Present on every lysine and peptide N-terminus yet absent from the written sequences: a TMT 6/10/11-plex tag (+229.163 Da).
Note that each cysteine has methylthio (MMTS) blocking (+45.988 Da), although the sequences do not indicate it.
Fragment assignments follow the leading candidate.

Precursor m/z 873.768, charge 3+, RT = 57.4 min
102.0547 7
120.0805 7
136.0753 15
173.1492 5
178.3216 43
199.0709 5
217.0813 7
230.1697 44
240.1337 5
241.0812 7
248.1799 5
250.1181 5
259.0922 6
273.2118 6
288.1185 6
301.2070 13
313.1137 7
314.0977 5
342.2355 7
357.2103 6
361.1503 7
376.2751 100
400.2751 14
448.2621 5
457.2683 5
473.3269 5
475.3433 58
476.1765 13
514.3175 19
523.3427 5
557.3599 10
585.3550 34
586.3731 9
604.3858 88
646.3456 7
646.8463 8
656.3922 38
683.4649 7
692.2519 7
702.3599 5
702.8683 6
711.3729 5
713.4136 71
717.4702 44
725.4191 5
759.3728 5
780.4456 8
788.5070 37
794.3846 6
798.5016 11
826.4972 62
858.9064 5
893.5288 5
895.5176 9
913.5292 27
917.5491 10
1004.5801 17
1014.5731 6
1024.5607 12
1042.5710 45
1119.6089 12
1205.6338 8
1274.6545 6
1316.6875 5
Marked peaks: 376.28 = y(1)+ +K | 475.34 = y(2)+ +V | 604.39 = y(3)+ +E | 717.47 = y(4)+ +I | 788.51 = y(5)+ +A | 917.55 = y(6)+ +E | 1004.58 = y(7)+ +S | 1119.61 = y(8)+ +D | 301.21 = b(1)+ +A | 400.28 = b(2)+ +V | 514.32 = b(3)+ +N | 585.36 = b(4)+ +A | 656.39 = b(5)+ +A | 713.41 = b(6)+ +G | 826.50 = b(7)+ +L | 913.53 = b(8)+ +S | 1042.57 = b(9)+ +E | 1205.63 = b(10)+ +Y | 586.37 = y(3)-H2O+ | 1316.69 = y(10)-H3PO4+ | 895.52 = b(8)-H2O+ | 1024.56 = b(9)-H2O+ | 1274.65 = b(11)-H3PO4+ | 273.21 = a(1)+ | 557.36 = a(4)+ | 798.50 = a(7)+ | 1014.57 = a(9)+ | 199.07 = internal-SE-H2O | 217.08 = internal-SE | 288.12 = internal-SEA | 102.05 = Imm-E | 136.08 = Imm-Y | 230.17 = intact tag
Best match: AVNAAGLSEYS[Phospho]QDSEAIEVK, 99%
Share of listed intensity explained: 79% | Bond coverage: 18 of 19 | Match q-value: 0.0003 | From protein: Myomesin-1 (Myom1, Q62234) | Residues the ladder does not order: S11-Q12

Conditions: Sampled organism(s): Mus musculus. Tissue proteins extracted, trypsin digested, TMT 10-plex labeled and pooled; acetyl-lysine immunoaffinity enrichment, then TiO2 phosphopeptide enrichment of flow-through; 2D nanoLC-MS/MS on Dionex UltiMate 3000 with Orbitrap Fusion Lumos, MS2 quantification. Experimental condition: strain: C57BL/6J; material: quadriceps muscle; extract: TiO2 phosphopeptide enrichment (acetyl-lysine flow-through); sex: female; mixed groups: young, aged, aged + Corylin, pooled reference. The proteins underwent trypsin digestion. Spectra from Orbitrap Fusion Lumos.